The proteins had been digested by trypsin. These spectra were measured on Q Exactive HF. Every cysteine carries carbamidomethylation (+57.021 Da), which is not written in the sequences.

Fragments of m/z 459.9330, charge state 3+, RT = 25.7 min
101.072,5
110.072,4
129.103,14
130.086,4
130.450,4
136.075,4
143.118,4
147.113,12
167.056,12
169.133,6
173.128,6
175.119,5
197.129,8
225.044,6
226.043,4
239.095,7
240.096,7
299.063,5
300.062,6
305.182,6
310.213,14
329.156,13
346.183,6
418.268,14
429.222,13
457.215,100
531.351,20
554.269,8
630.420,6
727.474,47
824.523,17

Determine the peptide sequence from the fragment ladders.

Charge 3+ and m/z 459.9330 put the neutral mass of the precursor at 1376.777 Da.

The y ions, taken from the C-terminus, build up from water plus a proton (19.018):
y1 147.113: +128.095 = K
y3 305.182: +158.069 = maybe A + S, or G + T; order not shown
y4 418.268: +113.086 = L/I
y5 531.351: +113.083 = L/I
y6 630.420: +99.069 = V
y7 727.474: +97.054 = P
y8 824.523: +97.049 = P
From: last y ion; to: whole peptide (MH+); difference: 553.26 = residues not identified by this step

In the b series, reading runs from the N-terminus and begins at a proton (1.007):
b? 329.156: +328.149 = residues not identified by this step
b? 457.215: +128.059 = Q
b? 554.269: +97.054 = P

So far the sequence reads <328.149>QPPPVLL<158.069>K, with masses in place of the unread parts. Any L could be I.

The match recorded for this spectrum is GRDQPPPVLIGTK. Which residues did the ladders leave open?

328.149 Da is GRD, whose residues add up to 328.150.
158.069 Da is GT, whose residues add up to 158.069.
Its calculated mass is 1376.778 Da, and the precursor gives 1376.777.

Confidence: confident, 99%
Interpreted peaks: 147.113 is y(1)+, 305.182 is y(3)+, 418.268 is y(4)+, 531.351 is y(5)+, 630.420 is y(6)+, 727.474 is y(7)+, 824.523 is y(8)+, 329.156 is b(3)+, 457.215 is b(4)+, 554.269 is b(5)+, 129.103 is y(1)-H2O+, 130.086 is y(1)-NH3+, 429.222 is a(4)+, 169.133 is internal PV-CO, 197.129 is internal PV, 310.213 is internal PVL, 101.072 is Q immonium